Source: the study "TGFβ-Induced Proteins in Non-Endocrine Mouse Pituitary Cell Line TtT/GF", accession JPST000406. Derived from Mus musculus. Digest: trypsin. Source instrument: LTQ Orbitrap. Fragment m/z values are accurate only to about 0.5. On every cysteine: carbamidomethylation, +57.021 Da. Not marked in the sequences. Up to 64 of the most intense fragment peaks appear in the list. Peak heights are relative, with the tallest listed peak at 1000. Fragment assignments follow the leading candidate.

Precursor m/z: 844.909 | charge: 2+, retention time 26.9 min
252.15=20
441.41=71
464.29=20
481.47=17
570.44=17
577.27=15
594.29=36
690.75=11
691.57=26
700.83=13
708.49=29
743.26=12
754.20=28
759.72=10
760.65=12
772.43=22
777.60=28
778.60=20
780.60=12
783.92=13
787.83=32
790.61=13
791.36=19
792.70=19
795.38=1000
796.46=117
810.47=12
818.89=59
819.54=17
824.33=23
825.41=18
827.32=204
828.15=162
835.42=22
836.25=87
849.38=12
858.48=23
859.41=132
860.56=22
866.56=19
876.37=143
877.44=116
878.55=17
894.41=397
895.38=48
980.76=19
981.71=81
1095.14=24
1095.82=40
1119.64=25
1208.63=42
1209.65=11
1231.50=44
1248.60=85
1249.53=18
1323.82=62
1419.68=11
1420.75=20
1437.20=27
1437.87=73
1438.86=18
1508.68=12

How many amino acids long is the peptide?
The peptide is 14 residues long.

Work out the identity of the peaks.
795.38 y6+ or b7+ | 894.41 y7+ or b8+ | 876.37 b8-H2O+ | 836.25 precursor-H2O++ | 1248.60 b11+ | 981.71 y8+ | 1437.87 y12+ | 441.41 y3+ | 1323.82 y11+ | 1231.50 b11-NH3+ | 1208.63 y10+ | 1095.82 y9+ | 594.29 b5+ | 787.83 y13++ | 708.49 b6+ | 691.57 b6-NH3+ | 1119.64 b10+ | 1420.75 y12-NH3+ | 1438.86 y12+ iso1 | 1249.53 b11+ iso1 | 1209.65 y10+ iso1

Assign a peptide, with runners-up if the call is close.
1) NHNDLNSVPQEPYR(+6), 0.99

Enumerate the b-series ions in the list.
b5, b6, b10 and b11.

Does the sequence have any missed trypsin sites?
There are none.